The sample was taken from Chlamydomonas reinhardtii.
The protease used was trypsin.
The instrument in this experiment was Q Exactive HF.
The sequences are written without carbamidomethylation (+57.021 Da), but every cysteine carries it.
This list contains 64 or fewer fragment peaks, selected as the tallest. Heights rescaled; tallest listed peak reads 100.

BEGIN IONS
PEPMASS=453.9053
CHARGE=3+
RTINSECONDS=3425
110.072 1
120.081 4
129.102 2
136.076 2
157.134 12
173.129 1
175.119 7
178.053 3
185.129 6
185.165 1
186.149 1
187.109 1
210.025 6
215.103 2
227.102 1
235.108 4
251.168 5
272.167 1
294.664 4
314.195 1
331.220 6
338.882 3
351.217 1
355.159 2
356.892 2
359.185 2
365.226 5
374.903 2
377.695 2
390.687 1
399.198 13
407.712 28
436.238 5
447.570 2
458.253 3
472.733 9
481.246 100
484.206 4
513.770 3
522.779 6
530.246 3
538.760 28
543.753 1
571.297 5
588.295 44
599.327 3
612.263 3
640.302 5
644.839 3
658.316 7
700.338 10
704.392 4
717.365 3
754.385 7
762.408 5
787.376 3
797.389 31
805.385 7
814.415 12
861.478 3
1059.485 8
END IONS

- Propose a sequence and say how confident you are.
  ALVDFPEQERR
Conf.: almost certain

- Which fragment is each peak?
  120.08 immonium F; 157.13 a2; 175.12 y1; 185.13 b2; 187.11 int VD-CO; 215.10 int VD; 227.10 int PE; 294.66 y4 2+; 314.20 y2-NH3; 331.22 y2; 355.16 int PEQ; 359.19 y5 2+; 399.20 y6-NH3 2+; 407.71 y6 2+; 472.73 y7-NH3 2+; 481.25 y7 2+; 484.21 int PEQE; 530.25 y8-NH3 2+; 538.76 y8 2+; 571.30 y4-NH3; 588.30 y9 2+; 640.30 int PEQER; 644.84 y10 2+; 700.34 y5-NH3; 717.37 y5; 797.39 y6-NH3; 814.42 y6; 1059.49 y8-NH3

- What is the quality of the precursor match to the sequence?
  The calculated m/z comes out at 453.9054, for an error of -0.1 ppm.

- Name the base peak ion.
  Ion: y7 2+. m/z: 481.246. Corresponds to the last 7 residues (FPEQERR), charge 2+.

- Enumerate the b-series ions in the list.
  b2.

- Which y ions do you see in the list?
  y1, y2, y4, y5, y6, y7, y8, y9 and y10.